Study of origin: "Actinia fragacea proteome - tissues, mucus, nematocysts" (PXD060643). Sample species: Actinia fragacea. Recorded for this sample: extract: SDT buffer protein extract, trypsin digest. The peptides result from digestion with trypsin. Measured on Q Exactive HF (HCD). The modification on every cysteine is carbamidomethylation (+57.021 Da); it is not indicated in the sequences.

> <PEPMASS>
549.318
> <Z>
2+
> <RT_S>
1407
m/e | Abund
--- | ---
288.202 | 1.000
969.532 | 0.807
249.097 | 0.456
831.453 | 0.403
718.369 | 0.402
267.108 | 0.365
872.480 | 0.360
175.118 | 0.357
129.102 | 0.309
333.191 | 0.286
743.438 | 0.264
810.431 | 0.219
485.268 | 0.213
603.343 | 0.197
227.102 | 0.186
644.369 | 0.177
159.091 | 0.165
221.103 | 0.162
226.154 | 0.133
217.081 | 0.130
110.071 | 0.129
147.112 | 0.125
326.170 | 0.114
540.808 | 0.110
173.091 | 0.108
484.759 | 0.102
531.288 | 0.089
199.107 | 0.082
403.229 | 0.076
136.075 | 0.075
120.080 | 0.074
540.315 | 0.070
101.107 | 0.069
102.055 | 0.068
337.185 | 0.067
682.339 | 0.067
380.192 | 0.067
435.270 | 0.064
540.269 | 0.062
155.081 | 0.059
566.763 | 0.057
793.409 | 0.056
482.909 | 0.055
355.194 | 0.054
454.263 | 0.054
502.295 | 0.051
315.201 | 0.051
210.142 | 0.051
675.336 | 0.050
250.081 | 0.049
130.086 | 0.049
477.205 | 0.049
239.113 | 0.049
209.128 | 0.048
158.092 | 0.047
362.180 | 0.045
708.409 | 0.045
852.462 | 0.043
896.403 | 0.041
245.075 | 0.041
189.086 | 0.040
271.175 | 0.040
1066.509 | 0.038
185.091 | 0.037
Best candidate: KPEVLQDLR, very high, 99%
Share of listed intensity explained: 51%; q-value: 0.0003; Protein: Neurocalcin homolog isoform X2 (LOC116305731, A0A6P8J169); Observed mass: 1096.621 Da; Cleavage: one end was not made by the enzyme
Peak labels: 101.107 [a1], 102.055 [imm E], 158.092 [y1-NH3], 175.118 [y1], 199.107 [internal PE-CO], 209.128 [b2-NH3], 226.154 [b2], 227.102 [internal PE], 271.175 [y2-NH3], 288.202 [y2], 326.170 [internal PEV], 337.185 [b3-H2O], 355.194 [b3], 403.229 [y3], 454.263 [b4], 485.268 [y8++], 531.288 [y4], 540.315 [parent-H2O++], 540.808 [parent-NH3++], 644.369 [y5], 682.339 [internal PEVLQD], 743.438 [y6], 793.409 [b7-NH3], 810.431 [b7], 872.480 [y7], 969.532 [y8]